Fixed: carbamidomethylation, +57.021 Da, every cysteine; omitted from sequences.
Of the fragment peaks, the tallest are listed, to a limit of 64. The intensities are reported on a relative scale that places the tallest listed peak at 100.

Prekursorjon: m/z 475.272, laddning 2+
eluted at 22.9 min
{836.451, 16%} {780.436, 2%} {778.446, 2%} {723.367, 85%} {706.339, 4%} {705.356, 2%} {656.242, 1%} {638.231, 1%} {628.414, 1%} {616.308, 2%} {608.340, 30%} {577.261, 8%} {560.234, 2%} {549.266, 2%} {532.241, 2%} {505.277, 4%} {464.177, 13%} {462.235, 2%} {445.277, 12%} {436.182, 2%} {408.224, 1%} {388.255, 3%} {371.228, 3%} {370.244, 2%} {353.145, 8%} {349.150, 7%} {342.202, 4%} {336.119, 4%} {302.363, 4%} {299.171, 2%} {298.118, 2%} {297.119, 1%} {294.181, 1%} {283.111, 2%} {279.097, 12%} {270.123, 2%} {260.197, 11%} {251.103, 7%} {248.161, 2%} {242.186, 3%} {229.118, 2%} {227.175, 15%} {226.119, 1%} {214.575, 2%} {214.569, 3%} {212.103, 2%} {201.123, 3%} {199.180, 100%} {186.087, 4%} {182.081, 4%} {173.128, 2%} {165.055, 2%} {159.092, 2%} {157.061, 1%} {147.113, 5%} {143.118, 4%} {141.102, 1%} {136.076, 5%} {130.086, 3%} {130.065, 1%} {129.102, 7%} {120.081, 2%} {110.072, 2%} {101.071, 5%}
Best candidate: LIDYGQLK
Chance of being right: 99%
Mods: none
Formula: C44H72N10O13
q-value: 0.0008
Fragment assignments: y1 = 147.11 | y2 = 260.20 | y3 = 388.26 | y4 = 445.28 | y5 = 608.34 | y6 = 723.37 | y7 = 836.45 | b2 = 227.18 | b3 = 342.20 | y1-H2O = 129.10 | y1-NH3 = 130.09 | y2-H2O = 242.19 | y3-H2O = 370.24 | y3-NH3 = 371.23 | y6-H2O = 705.36 | y6-NH3 = 706.34 | a2 = 199.18 | int GQ = 186.09 | int ID-CO = 201.12 | int ID = 229.12 | int DY-CO = 251.10 | int DY = 279.10 | int GQL = 299.17 | int DYG = 336.12 | int YGQ = 349.15 | int YGQL = 462.24 | int DYGQ = 464.18 | imm(Q) = 101.07 | imm(Y) = 136.08

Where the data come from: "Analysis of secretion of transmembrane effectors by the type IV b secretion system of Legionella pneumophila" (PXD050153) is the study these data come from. Source organism: Legionella pneumophila. Enzyme: trypsin. Spectra were recorded on Q Exactive using HCD fragmentation.